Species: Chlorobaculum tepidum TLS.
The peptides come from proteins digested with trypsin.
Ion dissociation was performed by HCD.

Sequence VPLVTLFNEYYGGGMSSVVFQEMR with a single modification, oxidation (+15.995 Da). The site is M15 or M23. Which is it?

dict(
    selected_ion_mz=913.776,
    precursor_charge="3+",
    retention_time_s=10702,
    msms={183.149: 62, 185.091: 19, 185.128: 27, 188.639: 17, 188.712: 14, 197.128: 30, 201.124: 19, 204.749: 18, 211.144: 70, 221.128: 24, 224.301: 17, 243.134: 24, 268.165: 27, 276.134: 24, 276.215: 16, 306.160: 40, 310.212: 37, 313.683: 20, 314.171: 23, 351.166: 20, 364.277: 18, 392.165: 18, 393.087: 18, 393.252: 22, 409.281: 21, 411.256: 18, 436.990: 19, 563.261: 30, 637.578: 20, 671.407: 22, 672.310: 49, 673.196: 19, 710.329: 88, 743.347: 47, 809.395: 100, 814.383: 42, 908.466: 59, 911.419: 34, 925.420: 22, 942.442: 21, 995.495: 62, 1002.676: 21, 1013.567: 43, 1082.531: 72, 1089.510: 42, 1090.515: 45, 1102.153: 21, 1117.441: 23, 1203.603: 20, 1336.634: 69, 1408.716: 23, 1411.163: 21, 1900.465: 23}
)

The residue carrying it is M15: VPLVTLFNEYYGGGM(+15.99)SSVVFQEMR. Agreement with y5 at 710.329, y6 at 809.395 and y9 at 1082.531 is found for M15 but not for M23.

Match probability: 99%
Labelled peaks:
  809.395 y6
  710.329 y5
  1082.531 y9
  1336.634 y13-CH4SO
  995.495 y8
  908.466 y7
  672.310 y12(2+)
  1013.567 b9
  306.160 y2
  310.212 b3
  197.128 b2
  563.261 y4
  409.281 b4